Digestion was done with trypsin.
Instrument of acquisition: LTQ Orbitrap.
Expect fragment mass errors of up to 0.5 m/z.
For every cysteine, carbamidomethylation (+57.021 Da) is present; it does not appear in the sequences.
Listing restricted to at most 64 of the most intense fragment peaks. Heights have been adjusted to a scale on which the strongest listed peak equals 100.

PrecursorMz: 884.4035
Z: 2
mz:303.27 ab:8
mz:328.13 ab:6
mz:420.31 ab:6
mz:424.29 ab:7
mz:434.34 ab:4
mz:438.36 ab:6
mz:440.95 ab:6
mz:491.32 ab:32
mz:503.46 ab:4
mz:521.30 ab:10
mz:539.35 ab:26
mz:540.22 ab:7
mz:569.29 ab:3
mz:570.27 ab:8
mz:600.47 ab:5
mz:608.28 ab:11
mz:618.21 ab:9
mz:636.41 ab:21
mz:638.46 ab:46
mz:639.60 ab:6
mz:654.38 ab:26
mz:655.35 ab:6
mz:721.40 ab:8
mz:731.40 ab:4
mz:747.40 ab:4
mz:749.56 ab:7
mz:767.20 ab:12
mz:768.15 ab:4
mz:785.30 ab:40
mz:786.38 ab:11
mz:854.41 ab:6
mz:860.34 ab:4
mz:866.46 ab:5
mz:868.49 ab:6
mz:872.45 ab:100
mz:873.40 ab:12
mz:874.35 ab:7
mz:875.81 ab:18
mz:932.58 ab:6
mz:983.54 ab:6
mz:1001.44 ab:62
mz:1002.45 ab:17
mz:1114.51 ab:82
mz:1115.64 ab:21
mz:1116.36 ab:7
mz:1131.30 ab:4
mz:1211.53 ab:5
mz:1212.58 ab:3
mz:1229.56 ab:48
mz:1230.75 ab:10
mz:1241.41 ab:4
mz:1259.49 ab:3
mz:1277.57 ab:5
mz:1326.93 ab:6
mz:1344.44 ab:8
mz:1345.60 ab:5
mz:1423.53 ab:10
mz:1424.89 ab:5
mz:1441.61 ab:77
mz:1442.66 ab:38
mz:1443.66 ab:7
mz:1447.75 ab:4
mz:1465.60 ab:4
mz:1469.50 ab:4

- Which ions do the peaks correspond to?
  303.27,y3
424.29,b4
434.34,y4
491.32,y5
521.30,b5-H2O
539.35,b5
540.22,b5 13C
636.41,b6-H2O
638.46,y6
639.60,y6 13C
654.38,b6
655.35,b6 13C
721.40,y13++
767.20,b7
768.15,b7 13C
785.30,y7
786.38,y7 13C
854.41,y8-H2O
868.49,a8
872.45,y8
873.40,y8 13C
1001.44,y9
1002.45,y9 13C
1114.51,y10
1115.64,y10 13C
1211.53,y11-H2O
1229.56,y11
1230.75,y11 13C
1259.49,b11-H2O
1277.57,b11
1344.44,y12
1345.60,y12 13C
1423.53,y13-H2O
1441.61,y13
1442.66,y13 13C
1447.75,b13-H2O
1465.60,b13

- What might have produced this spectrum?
  [Gln->pyro-Glu]-QSKPDDLESFFGMGAR (prob. 0.99)